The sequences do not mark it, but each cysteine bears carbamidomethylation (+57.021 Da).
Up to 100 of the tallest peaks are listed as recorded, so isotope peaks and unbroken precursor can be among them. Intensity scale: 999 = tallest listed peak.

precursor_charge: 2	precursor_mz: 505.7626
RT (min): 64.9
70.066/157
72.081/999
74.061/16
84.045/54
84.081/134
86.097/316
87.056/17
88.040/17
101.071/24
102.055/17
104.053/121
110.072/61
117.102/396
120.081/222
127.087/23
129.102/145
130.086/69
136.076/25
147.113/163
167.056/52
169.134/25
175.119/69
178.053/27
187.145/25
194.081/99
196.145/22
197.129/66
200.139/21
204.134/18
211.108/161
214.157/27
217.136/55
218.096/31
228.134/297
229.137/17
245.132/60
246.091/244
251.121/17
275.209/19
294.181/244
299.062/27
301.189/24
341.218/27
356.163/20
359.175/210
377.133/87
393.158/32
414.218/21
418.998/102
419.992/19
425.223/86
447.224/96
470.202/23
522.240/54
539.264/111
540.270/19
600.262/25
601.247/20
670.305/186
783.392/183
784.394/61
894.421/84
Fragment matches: 72.081 imm(V), 84.045 imm(Q-NH3), 84.081 imm(K-NH3), 86.097 imm(L/I), 87.056 imm(N), 101.071 imm(Q), 104.053 imm(M), 120.081 imm(F), 129.102 y1-H2O, 130.086 y1-NH3, 147.113 y1, 200.139 a2, 211.108 b2-NH3, 217.136 internal IM-CO, 218.096 internal MN-CO, 228.134 b2, 229.137 b2 M+1, 245.132 internal IM, 246.091 internal MN, 294.181 y2, 341.218 b3, 359.175 internal IMN, 377.133 internal MNM, 393.158 internal NMF, 425.223 y3, 522.240 y4-NH3, 539.264 y4, 540.270 y4 M+1, 670.305 y5, 783.392 y6, 784.394 y6 M+1, 894.421 y7-NH3
Proposed sequence: VQIMNMFK (secure, 99%)
Elemental formula: C45H75N11O11S2
Calculated monoisotopic mass: 1009.5089 Da
Mass error: +1.7 ppm
Explained intensity: 74%
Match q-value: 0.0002
Protein match: Annexin (DPMN_036687, A0A9D4RP24)
Protein positions: 50-57
Observed mass: 1009.511 Da

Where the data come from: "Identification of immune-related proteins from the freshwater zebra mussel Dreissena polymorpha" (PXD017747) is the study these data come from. Sample organism: Dreissena polymorpha. Digested with trypsin. The data come from Q Exactive HF.